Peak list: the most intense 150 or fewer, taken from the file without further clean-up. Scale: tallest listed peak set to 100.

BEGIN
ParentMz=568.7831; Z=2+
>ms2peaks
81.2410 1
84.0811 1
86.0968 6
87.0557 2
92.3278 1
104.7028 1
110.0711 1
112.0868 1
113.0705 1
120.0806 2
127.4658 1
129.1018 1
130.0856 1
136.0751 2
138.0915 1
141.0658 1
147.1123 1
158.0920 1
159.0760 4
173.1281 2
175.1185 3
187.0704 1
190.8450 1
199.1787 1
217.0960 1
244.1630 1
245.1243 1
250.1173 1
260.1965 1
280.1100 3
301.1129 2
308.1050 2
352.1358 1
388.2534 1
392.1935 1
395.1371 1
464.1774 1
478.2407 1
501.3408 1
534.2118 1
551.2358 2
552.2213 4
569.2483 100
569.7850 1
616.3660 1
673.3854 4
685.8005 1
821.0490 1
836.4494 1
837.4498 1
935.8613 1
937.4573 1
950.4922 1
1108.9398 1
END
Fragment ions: 147.1123 y(1) +K, 260.1965 y(2) +L, 388.2534 y(4) +GA, 501.3408 y(5) +L, 616.3660 y(6) +D, 673.3854 y(7) +G, 836.4494 y(8) +Y, 950.4922 y(9) +N, 187.0704 b(2) +N(deam)A, 301.1129 b(3) +N, 464.1774 b(4) +Y, 129.1018 y(1)-H2O, 130.0856 y(1)-NH3, 159.0760 a(2), 84.0811 imm K-NH3, 86.0968 imm L/I, 87.0557 imm N, 136.0751 imm Y, 837.4498 y(8) iso1
Proposed peptides:
#1 N(deam)ANYGDLGALK, high, 98%
Modifications: deamidation on N1
Formula: C49H77N13O18
Error: +0.6 ppm
Intensity explained: 18%
Bonds covered: 8 of 10
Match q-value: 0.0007
Residues whose order the peaks leave open: N1-A2, G8-A9

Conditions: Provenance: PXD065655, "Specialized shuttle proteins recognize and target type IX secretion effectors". Sample species: Flavobacterium johnsoniae. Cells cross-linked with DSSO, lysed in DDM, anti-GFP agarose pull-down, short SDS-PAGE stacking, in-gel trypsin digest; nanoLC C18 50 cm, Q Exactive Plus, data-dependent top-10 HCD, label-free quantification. Experimental condition: strain: CJ1827 (streptomycin-resistant derivative of ATCC 17061); material: cell lysate; medium: Casitone Yeast Extract (CYE); extract: anti-GFP co-immunoprecipitation after DSSO cross-linking. The digesting enzyme was trypsin. MS used: Q Exactive Plus. Multiply charged fragments may be listed at their singly charged m/z, since the data were charge-deconvoluted.